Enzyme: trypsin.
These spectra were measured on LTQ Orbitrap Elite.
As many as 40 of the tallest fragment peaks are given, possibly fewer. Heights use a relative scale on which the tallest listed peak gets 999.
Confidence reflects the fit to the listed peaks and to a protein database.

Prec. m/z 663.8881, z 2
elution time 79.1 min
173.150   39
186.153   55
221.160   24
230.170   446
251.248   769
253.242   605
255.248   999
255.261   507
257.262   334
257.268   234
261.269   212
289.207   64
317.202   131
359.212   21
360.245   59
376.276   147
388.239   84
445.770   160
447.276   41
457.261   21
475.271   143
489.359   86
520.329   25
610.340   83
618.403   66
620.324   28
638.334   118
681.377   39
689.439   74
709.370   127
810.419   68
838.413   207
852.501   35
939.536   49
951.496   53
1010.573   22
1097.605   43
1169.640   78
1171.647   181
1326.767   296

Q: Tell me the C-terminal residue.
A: Lysine, K.

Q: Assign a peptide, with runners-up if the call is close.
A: [TMT6plex]-SASYAEIK[TMT6plex] (99%)

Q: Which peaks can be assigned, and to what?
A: 376.276: y1, 489.359: y2, 618.403: y3, 689.439: y4, 852.501: y5, 939.536: y6, 1010.573: y7, 317.202: b1, 388.239: b2, 475.271: b3, 638.334: b4, 709.370: b5, 838.413: b6, 951.496: b7, 457.261: b3-H2O, 620.324: b4-H2O, 289.207: a1, 360.245: a2, 447.276: a3, 610.340: a4, 681.377: a5, 810.419: a6, 1326.767: prec, 230.170: whole tag

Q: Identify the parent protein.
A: Glyceraldehyde-3-phosphate dehydrogenase (A0A3Q2CDY5), residues 252 to 259 (not unique: other genes encoding it, 1).